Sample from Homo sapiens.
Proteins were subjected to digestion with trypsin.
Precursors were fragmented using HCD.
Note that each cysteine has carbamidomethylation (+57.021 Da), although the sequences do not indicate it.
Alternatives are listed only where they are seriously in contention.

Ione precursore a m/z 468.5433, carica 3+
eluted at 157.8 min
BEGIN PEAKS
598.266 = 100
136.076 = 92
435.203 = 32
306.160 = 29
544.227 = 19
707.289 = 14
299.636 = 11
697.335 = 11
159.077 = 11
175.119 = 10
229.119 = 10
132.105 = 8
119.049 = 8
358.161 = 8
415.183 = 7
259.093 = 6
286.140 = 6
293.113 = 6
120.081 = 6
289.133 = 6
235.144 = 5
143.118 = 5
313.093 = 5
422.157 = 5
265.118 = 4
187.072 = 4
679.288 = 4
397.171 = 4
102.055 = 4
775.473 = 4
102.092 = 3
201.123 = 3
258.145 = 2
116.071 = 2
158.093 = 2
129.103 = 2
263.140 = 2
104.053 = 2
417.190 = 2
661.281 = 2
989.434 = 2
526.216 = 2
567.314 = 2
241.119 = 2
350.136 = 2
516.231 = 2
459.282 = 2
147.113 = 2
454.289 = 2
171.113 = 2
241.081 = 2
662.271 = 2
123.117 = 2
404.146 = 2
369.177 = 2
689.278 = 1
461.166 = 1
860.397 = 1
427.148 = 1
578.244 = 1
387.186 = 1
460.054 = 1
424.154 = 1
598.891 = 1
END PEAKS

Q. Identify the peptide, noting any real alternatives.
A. N(deam)AVEEYVYEMR
Estimated confidence: secure

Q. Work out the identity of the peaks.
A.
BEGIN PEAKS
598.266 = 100 [y4]
136.076 = 92 [immonium Y]
435.203 = 32 [y3]
306.160 = 29 [y2]
544.227 = 19 [b5]
707.289 = 14 [b6]
299.636 = 11 [y4++]
697.335 = 11 [y5]
159.077 = 11 [a2]
175.119 = 10 [y1]
229.119 = 10 [int. VE]
132.105 = 8 [unknown]
119.049 = 8 [unknown]
358.161 = 8 [int. VEE]
415.183 = 7 [b4]
259.093 = 6 [int. EE]
286.140 = 6 [b3]
293.113 = 6 [int. EY]
120.081 = 6 [unknown]
289.133 = 6 [y2-NH3]
235.144 = 5 [int. YV-CO]
143.118 = 5 [int. AV-CO]
313.093 = 5 [unknown]
422.157 = 5 [int. EEY]
265.118 = 4 [int. EY-CO]
187.072 = 4 [b2]
679.288 = 4 [unknown]
397.171 = 4 [b4-H2O]
102.055 = 4 [immonium E]
775.473 = 4 [unknown]
102.092 = 3 [unknown]
201.123 = 3 [int. VE-CO]
258.145 = 2 [a3]
116.071 = 2 [unknown]
158.093 = 2 [y1-NH3]
129.103 = 2 [unknown]
263.140 = 2 [int. YV]
104.053 = 2 [immonium M]
417.190 = 2 [y3-H2O]
661.281 = 2 [unknown]
989.434 = 2 [y7]
526.216 = 2 [b5-H2O]
567.314 = 2 [unknown]
241.119 = 2 [unknown]
350.136 = 2 [unknown]
516.231 = 2 [a5]
459.282 = 2 [unknown]
147.113 = 2 [unknown]
454.289 = 2 [unknown]
171.113 = 2 [int. AV]
241.081 = 2 [int. EE-H2O]
662.271 = 2 [unknown]
123.117 = 2 [unknown]
404.146 = 2 [int. EEY-H2O]
369.177 = 2 [unknown]
689.278 = 1 [b6-H2O]
461.166 = 1 [unknown]
860.397 = 1 [y6]
427.148 = 1 [unknown]
578.244 = 1 [unknown]
387.186 = 1 [a4]
460.054 = 1 [unknown]
424.154 = 1 [int. YEM]
598.891 = 1 [unknown]
END PEAKS

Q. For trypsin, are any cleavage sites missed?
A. Missed sites: 0.

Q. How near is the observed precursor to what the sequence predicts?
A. The theoretical value, m/z 468.5431, yields a relative error of +0.4 ppm.

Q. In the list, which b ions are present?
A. b2, b3, b4, b5 and b6.